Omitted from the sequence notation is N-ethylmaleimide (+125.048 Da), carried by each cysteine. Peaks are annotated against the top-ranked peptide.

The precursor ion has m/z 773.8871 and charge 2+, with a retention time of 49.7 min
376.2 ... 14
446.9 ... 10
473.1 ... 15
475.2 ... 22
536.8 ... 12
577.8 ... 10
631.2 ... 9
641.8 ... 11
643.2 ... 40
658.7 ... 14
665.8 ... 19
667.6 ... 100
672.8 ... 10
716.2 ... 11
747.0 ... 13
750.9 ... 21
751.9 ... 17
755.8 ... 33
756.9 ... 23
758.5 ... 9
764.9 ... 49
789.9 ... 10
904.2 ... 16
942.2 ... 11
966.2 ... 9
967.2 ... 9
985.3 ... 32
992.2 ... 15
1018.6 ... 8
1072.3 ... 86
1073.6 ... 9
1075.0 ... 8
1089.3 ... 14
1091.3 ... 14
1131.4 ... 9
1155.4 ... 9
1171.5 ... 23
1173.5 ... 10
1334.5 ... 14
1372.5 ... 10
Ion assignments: y11^2 (667.6); y9 (1072.3); parent-H2O^2 (764.9); y6 (643.2); y8 (985.3); y10 (1171.5); b4 or y4 (475.2); b7 (904.2); y11 (1334.5); b3 (376.2); y9^2 (536.8); b12 (1372.5); b10 (1173.5); b10-H2O (1155.4)
Leading candidate: IVYVSCNPATQAR
Probability: 0.99
Mods: only the fixed ones | Molecular formula: C67H107N19O21S | Monoisotopic mass: 1545.7610 Da | Mass error: -0.9 ppm | Share of listed intensity explained: 56% | Observed mass: 1545.760 Da

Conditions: enzyme=trypsin. Run on Orbitrap Fusion Lumos, fragmented with CID. MS2 resolution: low (0.5 m/z tolerance).